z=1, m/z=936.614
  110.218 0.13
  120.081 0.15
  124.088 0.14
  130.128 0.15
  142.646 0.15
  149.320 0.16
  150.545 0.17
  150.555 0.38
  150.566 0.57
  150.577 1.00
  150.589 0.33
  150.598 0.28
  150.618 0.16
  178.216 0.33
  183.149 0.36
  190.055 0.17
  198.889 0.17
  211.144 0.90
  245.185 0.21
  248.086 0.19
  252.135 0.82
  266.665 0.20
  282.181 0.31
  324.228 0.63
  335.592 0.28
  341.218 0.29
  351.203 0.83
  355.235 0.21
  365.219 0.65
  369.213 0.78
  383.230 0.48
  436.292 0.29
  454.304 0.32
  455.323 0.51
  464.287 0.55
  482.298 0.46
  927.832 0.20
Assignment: LPATVPLLL 0.99
Modifications: none
Chemical formula: C46H81N9O11
Explained intensity: 46%
From protein: Telomerase protein component 1 (TEP1, Q99973)
Neutral mass: 935.607 Da
Fragment assignments:
| m/z | ion |
|---|---|
| 245.185 | y(2) |
| 455.323 | y(4) |
| 211.144 | b(2) |
| 282.181 | b(3) |
| 383.230 | b(4) |
| 482.298 | b(5) |
| 365.219 | b(4)-H2O |
| 464.287 | b(5)-H2O |
| 183.149 | a(2) |
| 355.235 | a(4) |
| 454.304 | a(5) |
| 324.228 | int. PLL |
| 369.213 | int. PATV |

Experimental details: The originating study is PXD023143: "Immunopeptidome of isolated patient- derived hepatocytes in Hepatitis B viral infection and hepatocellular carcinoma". Organism of origin: Homo sapiens. Conditions of this sample: extract: HLA-I bound peptides (immunoprecipitation). Peptides analyzed as is, no protease digest. Spectra were acquired by HCD fragmentation; the instrument was Orbitrap Fusion Lumos.